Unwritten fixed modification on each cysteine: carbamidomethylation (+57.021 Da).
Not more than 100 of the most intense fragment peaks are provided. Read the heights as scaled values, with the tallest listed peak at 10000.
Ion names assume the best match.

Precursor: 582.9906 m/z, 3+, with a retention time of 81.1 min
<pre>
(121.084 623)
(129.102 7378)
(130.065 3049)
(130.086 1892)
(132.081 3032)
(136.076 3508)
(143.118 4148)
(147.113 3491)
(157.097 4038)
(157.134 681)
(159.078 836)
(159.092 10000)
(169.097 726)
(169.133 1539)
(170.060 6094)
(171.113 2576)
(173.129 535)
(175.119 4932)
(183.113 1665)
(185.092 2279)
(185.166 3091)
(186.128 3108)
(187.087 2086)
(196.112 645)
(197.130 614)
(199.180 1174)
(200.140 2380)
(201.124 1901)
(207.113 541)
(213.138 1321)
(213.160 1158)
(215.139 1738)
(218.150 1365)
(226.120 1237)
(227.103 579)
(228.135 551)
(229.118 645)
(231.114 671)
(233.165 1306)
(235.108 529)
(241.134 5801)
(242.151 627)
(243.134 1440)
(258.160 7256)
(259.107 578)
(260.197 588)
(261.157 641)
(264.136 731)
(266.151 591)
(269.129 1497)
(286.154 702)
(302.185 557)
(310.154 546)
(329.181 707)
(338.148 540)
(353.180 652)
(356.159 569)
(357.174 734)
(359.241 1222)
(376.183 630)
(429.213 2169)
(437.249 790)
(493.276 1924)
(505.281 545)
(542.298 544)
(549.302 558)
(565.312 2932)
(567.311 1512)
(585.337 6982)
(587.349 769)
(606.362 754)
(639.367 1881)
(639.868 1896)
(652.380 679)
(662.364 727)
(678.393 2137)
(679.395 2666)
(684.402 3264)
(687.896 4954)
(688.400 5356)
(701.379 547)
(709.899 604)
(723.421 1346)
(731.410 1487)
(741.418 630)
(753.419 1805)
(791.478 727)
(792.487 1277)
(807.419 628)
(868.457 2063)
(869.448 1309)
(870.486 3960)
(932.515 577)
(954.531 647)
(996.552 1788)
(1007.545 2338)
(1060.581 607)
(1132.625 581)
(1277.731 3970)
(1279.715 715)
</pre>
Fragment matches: 129.102: y1-H2O, 130.086: y1-NH3, 147.113: y1, 159.092: W immonium, 200.140: y2-H2O, 201.124: y2-NH3, 218.150: y2, 258.160: a2, 266.151: int(PPA), 286.154: b2, 329.181: y3-NH3, 353.180: int(SPPA), 493.276: y4, 606.362: y5, 639.367: y11(2+), 639.868: y11(2+) isotope, 687.896: y12(2+), 688.400: y12(2+) isotope, 701.379: b12(2+), 731.410: y13(2+), 868.457: y7, 996.552: y8, 1277.731: y11
Top candidate: WVSPPALKDFLFQAK (prob. 99%)
Mods: none
Theoretical neutral mass: 1745.9505 Da
Intensity explained: 35%
Bonds covered: 10 of 14
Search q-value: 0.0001
Source protein: Cytokine receptor-like factor 1 (CRLF1, O75462)
Residues: 257-271
Taxon: Homo sapiens
Measured neutral mass: 1745.950 Da
Order not shown by the fragments: W1-V2, P5-L7, D9-F10

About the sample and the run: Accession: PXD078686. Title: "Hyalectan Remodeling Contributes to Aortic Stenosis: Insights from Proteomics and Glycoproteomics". The sample was obtained from Homo sapiens. Human aortic valve leaflets from heart transplant donors (controls) and from patients with calcific aortic valve disease, the latter split into noncalcified and calcified regions, were profiled by extracellular matrix proteomics to study hyalectan remodelling. This dataset holds the guanidine hydrochloride (core matrisome) extracts. The sample: material: aortic valve leaflet; extract: 4 M guanidine hydrochloride extract (core matrisome), deglycosylated. Digestion: trypsin. Fragmentation by HCD; spectra measured on Q Exactive HF.